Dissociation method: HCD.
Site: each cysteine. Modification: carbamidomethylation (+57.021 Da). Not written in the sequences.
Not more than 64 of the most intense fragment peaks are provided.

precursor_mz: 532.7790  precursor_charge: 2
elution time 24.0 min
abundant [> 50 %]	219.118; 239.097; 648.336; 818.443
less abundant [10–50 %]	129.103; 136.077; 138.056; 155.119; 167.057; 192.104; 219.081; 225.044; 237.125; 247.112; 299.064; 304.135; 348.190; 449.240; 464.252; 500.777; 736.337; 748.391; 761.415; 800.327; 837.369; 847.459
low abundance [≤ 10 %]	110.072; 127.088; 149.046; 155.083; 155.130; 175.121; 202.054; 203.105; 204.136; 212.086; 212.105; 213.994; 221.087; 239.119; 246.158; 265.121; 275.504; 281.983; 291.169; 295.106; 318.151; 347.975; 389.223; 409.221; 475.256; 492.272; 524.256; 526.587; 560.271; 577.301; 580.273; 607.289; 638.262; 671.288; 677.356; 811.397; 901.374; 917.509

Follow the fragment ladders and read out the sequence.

The precursor is at m/z 532.7790, its charge is 2+, and its neutral mass is 1063.543 Da.

With water plus a proton (19.018) as the starting point, the y ladder from the C-terminus reads:
y2 204.136: +185.118 = a gap that may be G + K (this step gives no order)
y3 291.169: +87.033 = S
y4 348.190: +57.021 = G
y5 449.240: +101.050 = T
y6 577.301: +128.061 = Q
y7 648.336: +71.035 = A
y8 761.415: +113.079 = L/I
y9 818.443: +57.028 = G
y10 917.509: +99.066 = V
Whole peptide (MH+) minus the last y ion: 147.04 = M(+15.99)

b series | from N-terminus | start H+ (1.007):
b2 247.112: +246.105 = a gap that may be M(+15.99) + V (this step gives no order)
b3 304.135: +57.023 = G

Combined: M(+15.99)VGLAQTGS[gap 185.118]. These steps give only the mass of each gap. Any L could be I.

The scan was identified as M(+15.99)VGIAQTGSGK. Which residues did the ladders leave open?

185.118: GK, 185.116 by calculation
Calculated mass 1063.533 Da; observed 1063.543 Da.

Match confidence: 99%
Annotated peaks:
- y1-H2O, 129.10
- y2, 204.14
- a2, 219.12
- b2, 247.11
- y3, 291.17
- b3, 304.14
- y4, 348.19
- y5, 449.24
- precursor-CH4SO(2+), 500.78
- y6-NH3, 560.27
- y6, 577.30
- y7, 648.34
- y8, 761.42
- y9, 818.44
- y10, 917.51